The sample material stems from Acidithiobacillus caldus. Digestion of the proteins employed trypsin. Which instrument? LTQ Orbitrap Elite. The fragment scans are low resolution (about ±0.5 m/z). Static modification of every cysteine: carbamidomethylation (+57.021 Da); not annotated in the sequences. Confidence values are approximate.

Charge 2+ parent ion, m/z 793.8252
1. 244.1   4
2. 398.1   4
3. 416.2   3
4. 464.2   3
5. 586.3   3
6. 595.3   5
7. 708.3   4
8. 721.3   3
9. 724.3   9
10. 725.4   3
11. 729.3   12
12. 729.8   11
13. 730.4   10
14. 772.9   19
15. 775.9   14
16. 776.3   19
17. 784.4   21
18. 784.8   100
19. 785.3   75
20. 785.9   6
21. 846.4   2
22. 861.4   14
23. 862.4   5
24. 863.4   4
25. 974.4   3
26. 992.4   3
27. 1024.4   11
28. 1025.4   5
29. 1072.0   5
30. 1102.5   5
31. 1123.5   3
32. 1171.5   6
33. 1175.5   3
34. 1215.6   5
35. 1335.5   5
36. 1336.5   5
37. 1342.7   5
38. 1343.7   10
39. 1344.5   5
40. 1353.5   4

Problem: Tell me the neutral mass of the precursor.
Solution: M = (m/z − 1.00728) × 2 = 1585.636 Da.

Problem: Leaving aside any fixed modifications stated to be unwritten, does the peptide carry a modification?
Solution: No, none.

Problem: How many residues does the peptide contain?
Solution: It contains 13 residues.

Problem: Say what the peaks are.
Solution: 398.1 b4-H2O | 416.2 b4 | 464.2 y4 | 586.3 y9²⁺ | 595.3 y5 | 708.3 b6-H2O | 724.3 y6 | 725.4 y6 iso1 | 729.3 y12²⁺ | 784.8 prec-H2O²⁺ | 846.4 b7-NH3 | 861.4 y7 | 862.4 y7 iso1 | 863.4 b7 | 974.4 b8-H2O | 992.4 b8 | 1024.4 y8 | 1025.4 y8 iso1 | 1123.5 b9 | 1171.5 y9 | 1335.5 b11-H2O | 1353.5 b11

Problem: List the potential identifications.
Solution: EGNDFYHEMTESK
How sure: near certain, 99%

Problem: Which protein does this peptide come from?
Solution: ATP synthase subunit beta (atpD, A0A1E7YWP9), residues 192 to 204.

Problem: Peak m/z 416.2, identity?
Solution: Identity of m/z 416.2: b4 - the first 4 residues (EGND), charge 1+.

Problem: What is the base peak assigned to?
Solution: The peak at m/z 784.8 is prec-H2O²⁺: the whole peptide after loss of water.